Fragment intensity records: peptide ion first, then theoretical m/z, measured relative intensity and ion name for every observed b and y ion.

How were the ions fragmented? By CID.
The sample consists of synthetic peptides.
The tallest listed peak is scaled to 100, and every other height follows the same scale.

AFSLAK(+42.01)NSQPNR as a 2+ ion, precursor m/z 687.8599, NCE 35
mz: 289.162 relInt: 1 label: y2
mz: 306.145 relInt: 2 label: b3
mz: 386.215 relInt: 100 label: y3
mz: 419.229 relInt: 2 label: b4
mz: 478.749 relInt: 2 label: y8(2+)
mz: 490.266 relInt: 4 label: b5
mz: 495.256 relInt: 3 label: b9(2+)
mz: 514.273 relInt: 16 label: y4
mz: 535.291 relInt: 4 label: y9(2+)
mz: 578.807 relInt: 16 label: y10(2+)
mz: 601.305 relInt: 13 label: y5
mz: 652.341 relInt: 2 label: y11(2+)
mz: 660.372 relInt: 15 label: b6
mz: 715.348 relInt: 24 label: y6
mz: 774.414 relInt: 6 label: b7
mz: 861.446 relInt: 10 label: b8
mz: 885.454 relInt: 19 label: y7
mz: 956.491 relInt: 16 label: y8
mz: 989.505 relInt: 66 label: b9
mz: 1069.575 relInt: 3 label: y9
mz: 1086.558 relInt: 1 label: b10
mz: 1156.607 relInt: 3 label: y10
mz: 1200.601 relInt: 4 label: b11

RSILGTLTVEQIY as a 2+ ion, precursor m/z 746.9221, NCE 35
mz: 244.140 relInt: 1 label: b2
mz: 295.165 relInt: 5 label: y2
mz: 357.224 relInt: 4 label: b3
mz: 371.235 relInt: 2 label: b7(2+)
mz: 423.224 relInt: 3 label: y3
mz: 470.309 relInt: 9 label: b4
mz: 471.293 relInt: 3 label: b9(2+)
mz: 527.330 relInt: 7 label: b5
mz: 535.814 relInt: 9 label: b10(2+)
mz: 552.266 relInt: 8 label: y4
mz: 599.843 relInt: 60 label: b11(2+)
mz: 628.378 relInt: 9 label: b6
mz: 651.335 relInt: 6 label: y5
mz: 656.385 relInt: 100 label: b12(2+)
mz: 741.462 relInt: 2 label: b7
mz: 842.509 relInt: 11 label: b8
mz: 865.467 relInt: 4 label: y7
mz: 941.578 relInt: 39 label: b9
mz: 966.514 relInt: 1 label: y8
mz: 1023.536 relInt: 7 label: y9
mz: 1070.620 relInt: 13 label: b10
mz: 1136.620 relInt: 3 label: y10
mz: 1198.679 relInt: 23 label: b11
mz: 1249.704 relInt: 1 label: y11

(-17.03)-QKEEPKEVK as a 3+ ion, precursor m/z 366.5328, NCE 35
mz: 147.113 relInt: 11 label: y1
mz: 185.092 relInt: 2 label: b3(2+)
mz: 240.134 relInt: 9 label: b2
mz: 246.181 relInt: 37 label: y2
mz: 300.689 relInt: 100 label: y5(2+)
mz: 362.187 relInt: 3 label: b6(2+)
mz: 375.224 relInt: 5 label: y3
mz: 426.709 relInt: 29 label: b7(2+)
mz: 429.732 relInt: 5 label: y7(2+)
mz: 476.243 relInt: 16 label: b8(2+)
mz: 498.219 relInt: 24 label: b4
mz: 503.319 relInt: 2 label: y4
mz: 595.272 relInt: 3 label: b5
mz: 600.372 relInt: 2 label: y5
mz: 723.367 relInt: 4 label: b6

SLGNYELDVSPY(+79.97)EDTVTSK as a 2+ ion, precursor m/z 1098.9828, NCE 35
mz: 335.193 relInt: 3 label: y3
mz: 535.309 relInt: 3 label: y5
mz: 650.336 relInt: 3 label: y6
mz: 664.294 relInt: 2 label: b6
mz: 777.378 relInt: 4 label: b7
mz: 779.378 relInt: 2 label: y7
mz: 892.405 relInt: 7 label: b8
mz: 913.393 relInt: 2 label: y15(2+)
mz: 991.473 relInt: 20 label: b9
mz: 998.925 relInt: 5 label: y17(2+)
mz: 1022.408 relInt: 2 label: y8
mz: 1078.505 relInt: 11 label: b10
mz: 1119.461 relInt: 34 label: y9
mz: 1206.493 relInt: 100 label: y10
mz: 1305.561 relInt: 13 label: y11
mz: 1420.588 relInt: 21 label: y12
mz: 1533.672 relInt: 11 label: y13
mz: 1662.715 relInt: 4 label: y14
mz: 1862.773 relInt: 3 label: b16
mz: 1963.821 relInt: 1 label: b17

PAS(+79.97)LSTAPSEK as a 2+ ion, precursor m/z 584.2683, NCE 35
mz: 169.097 relInt: 1 label: b2
mz: 336.096 relInt: 3 label: b3
mz: 363.187 relInt: 1 label: y3
mz: 460.240 relInt: 18 label: y4
mz: 531.277 relInt: 6 label: y5
mz: 535.742 relInt: 100 label: y10(2+)
mz: 632.325 relInt: 7 label: y6
mz: 719.357 relInt: 18 label: y7
mz: 832.441 relInt: 5 label: y8
mz: 999.439 relInt: 3 label: y9

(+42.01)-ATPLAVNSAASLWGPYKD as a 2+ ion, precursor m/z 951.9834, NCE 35
mz: 312.155 relInt: 3 label: b3
mz: 425.239 relInt: 8 label: b4
mz: 496.277 relInt: 27 label: b5
mz: 518.759 relInt: 13 label: y9(2+)
mz: 522.256 relInt: 20 label: y4
mz: 554.277 relInt: 6 label: y10(2+)
mz: 579.277 relInt: 100 label: y5
mz: 595.345 relInt: 27 label: b6
mz: 597.793 relInt: 10 label: y11(2+)
mz: 704.349 relInt: 3 label: y13(2+)
mz: 709.388 relInt: 10 label: b7
mz: 739.867 relInt: 23 label: y14(2+)
mz: 765.357 relInt: 76 label: y6
mz: 796.420 relInt: 63 label: b8
mz: 844.936 relInt: 46 label: y16(2+)
mz: 867.457 relInt: 23 label: b9
mz: 878.441 relInt: 86 label: y7
mz: 885.465 relInt: 31 label: b17(2+)
mz: 895.460 relInt: 68 label: y17(2+)
mz: 938.494 relInt: 35 label: b10
mz: 965.473 relInt: 53 label: y8
mz: 1025.526 relInt: 15 label: b11
mz: 1036.510 relInt: 33 label: y9
mz: 1107.547 relInt: 12 label: y10
mz: 1138.610 relInt: 19 label: b12
mz: 1194.579 relInt: 12 label: y11
mz: 1308.622 relInt: 31 label: y12
mz: 1324.690 relInt: 87 label: b13
mz: 1381.711 relInt: 18 label: b14
mz: 1407.690 relInt: 9 label: y13
mz: 1478.764 relInt: 5 label: b15
mz: 1591.812 relInt: 2 label: y15
mz: 1641.827 relInt: 4 label: b16

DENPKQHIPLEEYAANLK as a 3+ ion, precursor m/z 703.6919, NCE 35
mz: 245.077 relInt: 3 label: b2
mz: 340.192 relInt: 4 label: y6(2+)
mz: 359.120 relInt: 4 label: b3
mz: 374.240 relInt: 2 label: y3
mz: 425.196 relInt: 48 label: b7(2+)
mz: 445.277 relInt: 4 label: y4
mz: 469.235 relInt: 7 label: y8(2+)
mz: 481.738 relInt: 55 label: b8(2+)
mz: 516.314 relInt: 8 label: y5
mz: 530.265 relInt: 3 label: b9(2+)
mz: 574.303 relInt: 100 label: y10(2+)
mz: 584.267 relInt: 2 label: b5
mz: 586.807 relInt: 5 label: b10(2+)
mz: 630.845 relInt: 12 label: y11(2+)
mz: 651.328 relInt: 12 label: b11(2+)
mz: 679.377 relInt: 10 label: y6
mz: 712.326 relInt: 4 label: b6
mz: 715.849 relInt: 2 label: b12(2+)
mz: 763.404 relInt: 1 label: y13(2+)
mz: 808.420 relInt: 15 label: y7
mz: 832.899 relInt: 3 label: b14(2+)
mz: 849.385 relInt: 42 label: b7
mz: 868.418 relInt: 3 label: b15(2+)
mz: 875.978 relInt: 13 label: y15(2+)
mz: 925.439 relInt: 4 label: b16(2+)
mz: 932.999 relInt: 2 label: y16(2+)
mz: 937.463 relInt: 24 label: y8
mz: 962.469 relInt: 79 label: b8
mz: 981.981 relInt: 1 label: b17(2+)
mz: 1050.547 relInt: 6 label: y9
mz: 1147.599 relInt: 89 label: y10
mz: 1260.683 relInt: 1 label: y11

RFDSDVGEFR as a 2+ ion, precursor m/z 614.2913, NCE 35
mz: 175.119 relInt: 7 label: y1
mz: 304.177 relInt: 8 label: b2
mz: 311.135 relInt: 1 label: b5(2+)
mz: 322.187 relInt: 85 label: y2
mz: 360.669 relInt: 2 label: b6(2+)
mz: 389.180 relInt: 1 label: b7(2+)
mz: 405.193 relInt: 3 label: y7(2+)
mz: 419.204 relInt: 51 label: b3
mz: 451.230 relInt: 3 label: y3
mz: 453.701 relInt: 3 label: b8(2+)
mz: 462.707 relInt: 4 label: y8(2+)
mz: 506.236 relInt: 9 label: b4
mz: 508.251 relInt: 7 label: y4
mz: 527.235 relInt: 2 label: b9(2+)
mz: 536.241 relInt: 2 label: y9(2+)
mz: 607.320 relInt: 61 label: y5
mz: 621.263 relInt: 63 label: b5
mz: 720.331 relInt: 10 label: b6
mz: 722.347 relInt: 4 label: y6
mz: 777.353 relInt: 8 label: b7
mz: 809.379 relInt: 49 label: y7
mz: 906.395 relInt: 100 label: b8
mz: 924.406 relInt: 8 label: y8
mz: 1053.464 relInt: 12 label: b9
mz: 1071.474 relInt: 11 label: y9

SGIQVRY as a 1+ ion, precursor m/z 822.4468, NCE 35
mz: 258.145 relInt: 11 label: b3
mz: 338.182 relInt: 7 label: y2
mz: 386.203 relInt: 25 label: b4
mz: 437.251 relInt: 7 label: y3
mz: 485.272 relInt: 29 label: b5
mz: 565.309 relInt: 4 label: y4
mz: 641.373 relInt: 100 label: b6
mz: 678.393 relInt: 4 label: y5

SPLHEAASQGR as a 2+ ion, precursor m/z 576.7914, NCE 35
mz: 185.092 relInt: 2 label: b2
mz: 232.140 relInt: 3 label: y2
mz: 298.176 relInt: 3 label: b3
mz: 360.199 relInt: 4 label: y3
mz: 428.207 relInt: 100 label: y8(2+)
mz: 435.235 relInt: 19 label: b4
mz: 447.231 relInt: 20 label: y4
mz: 461.225 relInt: 2 label: b9(2+)
mz: 484.749 relInt: 37 label: y9(2+)
mz: 489.736 relInt: 3 label: b10(2+)
mz: 518.268 relInt: 27 label: y5
mz: 533.275 relInt: 18 label: y10(2+)
mz: 564.278 relInt: 28 label: b5
mz: 589.305 relInt: 62 label: y6
mz: 635.315 relInt: 14 label: b6
mz: 706.352 relInt: 13 label: b7
mz: 718.348 relInt: 86 label: y7
mz: 793.384 relInt: 3 label: b8
mz: 855.407 relInt: 48 label: y8
mz: 921.442 relInt: 4 label: b9
mz: 968.491 relInt: 11 label: y9
mz: 978.464 relInt: 2 label: b10